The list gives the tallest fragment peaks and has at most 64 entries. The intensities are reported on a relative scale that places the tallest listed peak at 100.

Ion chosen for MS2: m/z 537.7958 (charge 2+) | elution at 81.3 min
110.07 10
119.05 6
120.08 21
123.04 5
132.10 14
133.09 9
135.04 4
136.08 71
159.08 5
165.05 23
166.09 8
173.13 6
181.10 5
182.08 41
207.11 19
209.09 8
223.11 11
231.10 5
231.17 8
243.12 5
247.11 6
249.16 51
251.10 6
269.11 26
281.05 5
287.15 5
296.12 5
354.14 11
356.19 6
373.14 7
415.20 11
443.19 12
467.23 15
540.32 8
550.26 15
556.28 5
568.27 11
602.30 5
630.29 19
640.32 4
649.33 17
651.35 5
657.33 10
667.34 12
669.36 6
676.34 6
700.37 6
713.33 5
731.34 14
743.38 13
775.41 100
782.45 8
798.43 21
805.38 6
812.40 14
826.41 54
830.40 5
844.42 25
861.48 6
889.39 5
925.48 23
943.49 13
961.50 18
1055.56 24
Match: LYDTHITVL
Estimated probability: 0.99
Elemental formula: C50H79N11O15
Calculated monoisotopic mass: 1073.5757 Da
Error: +1.2 ppm
Intensity explained: 40%
Cleavages seen: 6 of 8
Species: Homo sapiens
Neutral mass: 1073.577 Da
Order not shown by the fragments: D3-H5
Peak labels: imm(H) = 110.07, y1 = 132.10, imm(Y) = 136.08, y2 = 231.17, a2 = 249.16, internal DTH = 354.14, internal DTHI = 467.23, a5 = 602.30, b5 = 630.29, b6 = 743.38, y7 = 798.43, b7-H2O = 826.41, b7 = 844.42, b8-H2O = 925.48, b8 = 943.49, y8 = 961.50

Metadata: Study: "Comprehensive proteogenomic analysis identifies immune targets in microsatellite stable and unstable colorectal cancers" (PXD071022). The sample is from Homo sapiens. No protease was used to prepare these peptides. MS instrument: Orbitrap Ascend.